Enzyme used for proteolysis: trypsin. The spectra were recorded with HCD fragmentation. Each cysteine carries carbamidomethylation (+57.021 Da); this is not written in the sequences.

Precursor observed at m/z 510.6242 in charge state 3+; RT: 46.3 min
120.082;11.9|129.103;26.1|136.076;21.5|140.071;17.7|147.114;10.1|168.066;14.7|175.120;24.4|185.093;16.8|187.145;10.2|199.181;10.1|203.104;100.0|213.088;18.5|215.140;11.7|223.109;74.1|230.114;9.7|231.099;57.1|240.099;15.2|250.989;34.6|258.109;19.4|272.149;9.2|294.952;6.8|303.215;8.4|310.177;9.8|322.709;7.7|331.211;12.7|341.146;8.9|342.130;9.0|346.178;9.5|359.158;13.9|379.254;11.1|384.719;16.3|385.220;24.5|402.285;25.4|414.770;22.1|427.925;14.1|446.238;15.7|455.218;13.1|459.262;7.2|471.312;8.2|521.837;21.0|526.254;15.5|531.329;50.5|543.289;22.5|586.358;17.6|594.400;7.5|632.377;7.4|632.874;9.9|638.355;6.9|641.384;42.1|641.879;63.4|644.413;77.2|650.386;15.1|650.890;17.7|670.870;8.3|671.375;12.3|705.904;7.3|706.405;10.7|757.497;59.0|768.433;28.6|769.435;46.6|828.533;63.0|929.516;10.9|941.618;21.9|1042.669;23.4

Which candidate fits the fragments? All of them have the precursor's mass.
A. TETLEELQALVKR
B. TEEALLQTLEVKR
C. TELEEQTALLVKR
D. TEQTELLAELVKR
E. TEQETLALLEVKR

E fits best.

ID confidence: 0.99
Peak assignments:
mz,ion
175.120,y1
187.145,internal TL-CO
203.104,a2
213.088,b2-H2O
215.140,internal TL
230.114,internal EQ-CO
231.099,b2
240.099,internal EQ-H2O
258.109,internal EQ
303.215,y2
322.709,y5^2+
341.146,b3-H2O
342.130,b3-NH3
359.158,b3
379.254,y6^2+
402.285,y3
414.770,y7^2+
471.312,y8^2+
521.837,y9^2+
531.329,y4
586.358,y10^2+
641.384,y11-H2O^2+
641.879,y11-NH3^2+
644.413,y5
650.386,y11^2+
650.890,y11^2+ isotope
705.904,y12-H2O^2+
706.405,y12-H2O^2+ isotope
757.497,y6
828.533,y7
941.618,y8
1042.669,y9